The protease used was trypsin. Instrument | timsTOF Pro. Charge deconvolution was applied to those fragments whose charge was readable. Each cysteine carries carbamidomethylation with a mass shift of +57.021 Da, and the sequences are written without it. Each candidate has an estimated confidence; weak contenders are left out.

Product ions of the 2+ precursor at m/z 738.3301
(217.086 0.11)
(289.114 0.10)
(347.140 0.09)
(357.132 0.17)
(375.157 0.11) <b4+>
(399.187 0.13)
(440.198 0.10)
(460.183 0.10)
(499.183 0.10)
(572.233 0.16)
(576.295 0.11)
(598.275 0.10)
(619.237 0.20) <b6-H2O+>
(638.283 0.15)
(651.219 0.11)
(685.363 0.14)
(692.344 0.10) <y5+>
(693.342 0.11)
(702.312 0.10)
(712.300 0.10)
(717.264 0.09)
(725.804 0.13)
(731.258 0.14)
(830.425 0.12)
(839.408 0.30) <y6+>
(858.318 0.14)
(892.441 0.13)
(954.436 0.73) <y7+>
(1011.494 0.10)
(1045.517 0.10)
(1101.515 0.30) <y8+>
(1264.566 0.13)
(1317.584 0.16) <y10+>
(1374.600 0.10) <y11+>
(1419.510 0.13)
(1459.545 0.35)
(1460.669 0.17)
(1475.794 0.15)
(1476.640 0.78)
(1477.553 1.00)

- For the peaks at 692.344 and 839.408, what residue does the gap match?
  The gap equals 147.064 and corresponds to phenylalanine (F), which has a residue mass of 147.068.

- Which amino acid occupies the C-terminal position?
  Arginine [R].

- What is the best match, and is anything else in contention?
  {"TGSEFDFEEMKR": "99%"}